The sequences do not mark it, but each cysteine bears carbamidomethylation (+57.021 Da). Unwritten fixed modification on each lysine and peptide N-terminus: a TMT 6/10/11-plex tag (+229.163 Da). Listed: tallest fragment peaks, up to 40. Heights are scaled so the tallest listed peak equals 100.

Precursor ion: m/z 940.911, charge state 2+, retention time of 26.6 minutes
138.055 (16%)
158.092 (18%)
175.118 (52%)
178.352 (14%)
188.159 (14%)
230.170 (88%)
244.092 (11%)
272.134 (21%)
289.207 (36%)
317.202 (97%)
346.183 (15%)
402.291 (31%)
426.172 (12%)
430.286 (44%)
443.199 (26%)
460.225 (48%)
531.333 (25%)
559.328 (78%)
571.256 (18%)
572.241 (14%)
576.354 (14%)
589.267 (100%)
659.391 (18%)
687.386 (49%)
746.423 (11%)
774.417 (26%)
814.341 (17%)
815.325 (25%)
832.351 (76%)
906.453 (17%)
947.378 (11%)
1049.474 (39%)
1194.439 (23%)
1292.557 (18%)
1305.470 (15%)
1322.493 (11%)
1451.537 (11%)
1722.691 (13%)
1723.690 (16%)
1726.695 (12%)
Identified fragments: 589.267 (y5) | 317.202 (b1) | 230.170 (intact tag) | 559.328 (b3) | 832.351 (y7) | 175.118 (y1) | 687.386 (b4) | 460.225 (y4) | 430.286 (b2) | 1049.474 (b7) | 289.207 (a1) | 402.291 (a2) | 443.199 (y4-NH3) | 774.417 (b5) | 531.333 (a3) | 815.325 (y7-NH3) | 1194.439 (y10) | 272.134 (y2-NH3) | 659.391 (a4) | 1292.557 (b9) | 571.256 (y5-H2O) | 158.092 (y1-NH3) | 814.341 (y7-H2O) | 346.183 (y3) | 1305.470 (y11-NH3) | 572.241 (y5-NH3) | 947.378 (y8) | 746.423 (a5) | 244.092 (internal-DQ) | 1451.537 (y12) | 1322.493 (y11)
Suggested sequence: SIEQSCDQDENGNR
Match probability: 99%
PTMs: only the fixed ones
Monoisotopic mass: 1879.8169 Da
Order taken from the database: Q8-D9, G12-N13

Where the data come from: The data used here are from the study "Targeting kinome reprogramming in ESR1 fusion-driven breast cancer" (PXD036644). Species listed for the study: Homo sapiens and Mus musculus. The sample: material: patient-derived xenograft tumor; clinical group: ER-positive breast cancer; fraction: 04. The digest was prepared with trypsin. Note that the data were acquired on LTQ Orbitrap with HCD fragmentation.